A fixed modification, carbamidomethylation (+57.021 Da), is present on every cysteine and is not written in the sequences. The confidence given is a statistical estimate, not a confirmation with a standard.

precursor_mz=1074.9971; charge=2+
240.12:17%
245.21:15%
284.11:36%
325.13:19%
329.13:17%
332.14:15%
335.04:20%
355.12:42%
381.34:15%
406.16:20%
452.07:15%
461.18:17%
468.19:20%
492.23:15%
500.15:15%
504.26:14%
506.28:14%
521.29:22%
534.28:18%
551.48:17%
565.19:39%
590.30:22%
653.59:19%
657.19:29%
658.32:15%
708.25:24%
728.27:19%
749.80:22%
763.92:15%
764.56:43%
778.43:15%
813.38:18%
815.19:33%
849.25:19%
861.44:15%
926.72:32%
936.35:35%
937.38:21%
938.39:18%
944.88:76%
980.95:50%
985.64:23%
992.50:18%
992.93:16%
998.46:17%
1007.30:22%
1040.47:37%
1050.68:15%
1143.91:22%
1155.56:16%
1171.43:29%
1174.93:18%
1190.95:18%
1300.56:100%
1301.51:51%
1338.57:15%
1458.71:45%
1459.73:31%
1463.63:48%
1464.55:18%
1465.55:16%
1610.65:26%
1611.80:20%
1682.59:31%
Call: APADLAFYPYENYGATTER
How sure: 0.90
Mods: none | Chemical formula: C98H137N23O32 | Theoretical neutral mass: 2147.9800 Da | Precursor error: -0.2 ppm | Share of listed intensity explained: 27% | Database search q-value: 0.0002 | Precursor neutral mass: 2147.980 Da | Residues the ladder does not order: A1-A3, P9-Y10, E11-A15, T16-R19
Ion assignments: y4 at 506.28; y9 at 1040.47; y11 +PY at 1300.56; y12 +Y at 1463.63; y13 +F at 1610.65; b3 +APA at 240.12; b4 +D at 355.12; b5 +L at 468.19; b8 +AFY at 849.25; b6-H2O at 521.29; y11 13C at 1301.51; y12 13C at 1464.55; y13 13C at 1611.80

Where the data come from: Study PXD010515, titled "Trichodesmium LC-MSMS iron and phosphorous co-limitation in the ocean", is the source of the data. The analysed material came from Trichodesmium erythraeum IMS101. Recorded for this sample: strain: IMS101. Protein digestion was performed with trypsin. Tandem mass spectra were obtained on Orbitrap Fusion. Fragment m/z values are accurate only to about 0.5.